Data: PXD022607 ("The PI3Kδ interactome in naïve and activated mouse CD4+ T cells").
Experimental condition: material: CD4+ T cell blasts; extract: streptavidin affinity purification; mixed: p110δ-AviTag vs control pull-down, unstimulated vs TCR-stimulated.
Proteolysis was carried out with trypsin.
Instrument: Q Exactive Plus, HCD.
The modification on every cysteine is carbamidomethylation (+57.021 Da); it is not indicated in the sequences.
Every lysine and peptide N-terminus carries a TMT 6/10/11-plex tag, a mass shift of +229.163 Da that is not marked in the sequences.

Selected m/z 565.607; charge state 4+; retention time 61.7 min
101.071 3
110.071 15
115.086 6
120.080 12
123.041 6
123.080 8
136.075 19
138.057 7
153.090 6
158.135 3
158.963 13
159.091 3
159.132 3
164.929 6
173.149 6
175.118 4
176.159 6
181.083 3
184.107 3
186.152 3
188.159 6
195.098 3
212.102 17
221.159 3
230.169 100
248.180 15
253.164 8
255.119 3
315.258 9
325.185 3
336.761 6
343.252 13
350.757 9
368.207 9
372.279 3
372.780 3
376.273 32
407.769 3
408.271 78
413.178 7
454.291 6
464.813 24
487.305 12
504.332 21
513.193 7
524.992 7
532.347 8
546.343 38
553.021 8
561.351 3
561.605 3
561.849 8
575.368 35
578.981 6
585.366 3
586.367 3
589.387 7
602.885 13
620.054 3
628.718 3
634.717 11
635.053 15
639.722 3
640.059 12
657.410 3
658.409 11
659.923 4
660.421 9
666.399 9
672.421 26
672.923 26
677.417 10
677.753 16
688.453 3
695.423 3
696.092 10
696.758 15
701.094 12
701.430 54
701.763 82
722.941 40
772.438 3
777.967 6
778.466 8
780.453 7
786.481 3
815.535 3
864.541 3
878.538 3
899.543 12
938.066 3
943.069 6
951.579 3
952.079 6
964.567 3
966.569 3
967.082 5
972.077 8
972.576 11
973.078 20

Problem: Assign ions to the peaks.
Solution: 376.27 y(1), 504.33 y(2), 575.37 y(3), 688.45 y(4), 899.54 y(6), 666.40 y(9) 2+, 722.94 y(10) 2+, 780.45 y(11) 2+, 639.72 y(12) 3+, 343.25 b(1), 350.76 b(2) 2+, 815.54 b(3), 408.27 b(3) 2+, 464.81 b(4) 2+, 546.34 b(5) 2+, 602.89 b(6) 2+, 454.29 b(7) 3+, 786.48 b(9) 2+, 878.54 b(11) 2+, 628.72 b(12) 3+, 487.31 y(2)-NH3, 672.42 b(7)-NH3 2+, 777.97 b(9)-NH3 2+, 315.26 a(1), 561.35 p-NH3 4+, 325.19 int(PNI), 101.07 immonium Q, 136.08 immonium Y, 230.17 cleaved tag, 561.61 p-NH3 4+ iso1, 672.92 b(7)-NH3 2+ iso1, 778.47 b(9)-NH3 2+ iso1

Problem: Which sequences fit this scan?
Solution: LKDLYIRPNIAQK [almost certain, 99%]